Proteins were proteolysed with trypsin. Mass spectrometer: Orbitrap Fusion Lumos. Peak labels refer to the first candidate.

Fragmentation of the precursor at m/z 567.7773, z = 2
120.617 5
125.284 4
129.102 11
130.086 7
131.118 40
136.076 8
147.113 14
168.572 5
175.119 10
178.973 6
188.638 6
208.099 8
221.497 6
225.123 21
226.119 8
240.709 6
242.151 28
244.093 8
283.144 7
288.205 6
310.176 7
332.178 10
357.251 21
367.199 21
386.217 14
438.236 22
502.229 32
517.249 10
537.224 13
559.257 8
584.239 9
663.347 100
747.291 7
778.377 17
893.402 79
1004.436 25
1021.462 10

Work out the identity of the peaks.
147.113,y1 +K
310.176,y2 +Y
367.199,y3 +G
438.236,y4 +A
663.347,y6 +PQ
332.178,y6++
778.377,y7 +D
893.402,y8 +D
1021.462,y9 +Q
242.151,b2 +LQ
129.102,y1-H2O
130.086,y1-NH3
1004.436,y9-NH3
502.229,y9-H2O++
225.123,b2-NH3
226.119,int PQ
244.093,int QD
136.076,imm(Y)

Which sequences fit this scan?
LQDDPQAGYK (very strong)

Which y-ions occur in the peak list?
y1, y2, y3, y4, y6, y7, y8 and y9.

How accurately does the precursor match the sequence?
The error is +4.2 ppm, given a calculated m/z of 567.7749.

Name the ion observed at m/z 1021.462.
The peak at m/z 1021.462 comes from y9, that is, the last 9 residues (QDDPQAGYK), charge 1+.

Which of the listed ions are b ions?
b2.